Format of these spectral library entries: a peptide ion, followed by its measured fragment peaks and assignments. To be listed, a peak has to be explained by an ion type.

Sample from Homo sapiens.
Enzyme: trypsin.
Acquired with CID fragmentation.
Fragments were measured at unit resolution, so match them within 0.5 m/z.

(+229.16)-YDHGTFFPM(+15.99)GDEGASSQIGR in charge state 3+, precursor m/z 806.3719
402.49 14 b5^2+
508.32 8 b2
549.56 22 b7^2+
560.53 7 y5
645.28 7 b3
647.41 13 y6
661.11 100 y13^2+
671.57 11 b9^2+
702.40 20 b4
703.41 7 b4 isotope
718.43 8 y7
734.64 19 y14^2+
775.46 39 y8
776.57 11 y8 isotope
822.13 11 b12^2+
904.48 12 y9
950.56 9 b6
1019.38 9 y10
1076.61 14 y11
1097.55 48 b7
1320.66 27 y13
Estimated confidence: 99%